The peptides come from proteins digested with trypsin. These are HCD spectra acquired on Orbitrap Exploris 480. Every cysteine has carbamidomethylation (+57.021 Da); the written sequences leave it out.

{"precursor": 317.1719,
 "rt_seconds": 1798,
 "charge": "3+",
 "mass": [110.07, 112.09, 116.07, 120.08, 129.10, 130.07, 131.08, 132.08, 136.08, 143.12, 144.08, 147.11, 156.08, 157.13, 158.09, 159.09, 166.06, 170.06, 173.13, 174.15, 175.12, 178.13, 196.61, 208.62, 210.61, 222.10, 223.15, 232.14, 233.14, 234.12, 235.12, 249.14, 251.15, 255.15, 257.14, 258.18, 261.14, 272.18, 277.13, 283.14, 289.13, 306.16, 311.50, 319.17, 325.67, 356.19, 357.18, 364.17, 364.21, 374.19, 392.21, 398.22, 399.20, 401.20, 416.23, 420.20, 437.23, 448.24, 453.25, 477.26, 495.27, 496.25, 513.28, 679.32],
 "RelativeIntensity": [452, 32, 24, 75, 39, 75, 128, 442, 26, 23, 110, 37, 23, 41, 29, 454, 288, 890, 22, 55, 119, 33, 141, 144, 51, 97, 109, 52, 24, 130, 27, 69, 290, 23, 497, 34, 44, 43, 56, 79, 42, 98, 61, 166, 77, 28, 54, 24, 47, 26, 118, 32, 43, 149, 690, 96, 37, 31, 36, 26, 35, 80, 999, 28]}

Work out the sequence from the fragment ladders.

Precursor neutral mass is 948.494 Da (m/z 317.1719, charge state 3+).

y ions, from the C-terminus, starting at water plus a proton (19.018):
y1 175.12: +156.10 = R
y2 232.14: +57.02 = G
y3 319.17: +87.03 = S
y4 416.23: +97.06 = P
y5 513.28: +97.05 = P
What remains between the final y ion and the whole peptide (MH+)? 436.22 = a gap, not read here

From these steps alone: {436.22}PPSGR.

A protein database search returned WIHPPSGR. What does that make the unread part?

436.22 Da is WIH, whose residues add up to 436.222.
Total: 948.493 Da calculated, 948.494 Da from the precursor.

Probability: 99%
Annotated peaks:
mz,ion
110.07,Imm-H
112.09,Imm-R-NH3
158.09,y1-NH3+
159.09,Imm-W
175.12,y1+
208.62,y4++
223.15,int IH-CO
232.14,y2+
251.15,int IH
257.14,y5++
272.18,a2+
311.50,precursor-NH3+++
319.17,y3+
325.67,y6++
398.22,y4-H2O+
399.20,y4-NH3+
416.23,y4+
437.23,b3+
495.27,y5-H2O+
496.25,y5-NH3+
513.28,y5+